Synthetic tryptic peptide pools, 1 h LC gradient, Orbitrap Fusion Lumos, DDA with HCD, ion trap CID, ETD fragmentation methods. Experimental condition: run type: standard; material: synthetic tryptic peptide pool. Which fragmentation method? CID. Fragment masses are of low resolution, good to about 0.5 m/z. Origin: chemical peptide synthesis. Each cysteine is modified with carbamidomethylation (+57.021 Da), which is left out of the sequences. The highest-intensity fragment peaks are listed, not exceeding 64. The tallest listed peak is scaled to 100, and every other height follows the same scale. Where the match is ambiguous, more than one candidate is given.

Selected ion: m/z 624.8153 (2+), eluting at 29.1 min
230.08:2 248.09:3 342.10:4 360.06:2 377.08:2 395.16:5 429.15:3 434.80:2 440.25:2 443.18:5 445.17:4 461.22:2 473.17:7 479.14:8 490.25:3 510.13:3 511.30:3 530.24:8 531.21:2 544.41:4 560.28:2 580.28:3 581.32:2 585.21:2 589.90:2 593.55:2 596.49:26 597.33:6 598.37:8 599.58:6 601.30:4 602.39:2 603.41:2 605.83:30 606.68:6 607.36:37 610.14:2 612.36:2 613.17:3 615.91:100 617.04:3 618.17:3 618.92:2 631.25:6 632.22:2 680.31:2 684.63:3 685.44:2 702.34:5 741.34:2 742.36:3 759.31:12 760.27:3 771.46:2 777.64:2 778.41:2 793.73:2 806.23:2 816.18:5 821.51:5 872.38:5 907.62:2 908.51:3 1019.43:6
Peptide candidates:
1) QTFLQTSTSVH (very strong, 99%)
Molecular formula: C54H85N15O19
Intensity explained: 47%
Backbone bonds with an ion: 7 of 10
Observed mass: 1247.616 Da
Termini: one end was not made by the enzyme
Residues the ladder does not order: Q1-T2, S9-H11
Fragment assignments: 342.10: y3, 377.08: b3, 443.18: y4, 473.17: b4-NH3, 490.25: b4, 530.24: y5, 531.21: y5 13C, 601.30: b5-NH3, 602.39: b5-NH3 13C, 613.17: y6-H2O, 615.91: precursor-H2O 2+, 618.17: b5, 631.25: y6, 632.22: y6 13C, 702.34: b6-NH3, 742.36: y7-NH3, 759.31: y7, 760.27: y7 13C, 778.41: a7, 872.38: y8, 1019.43: y9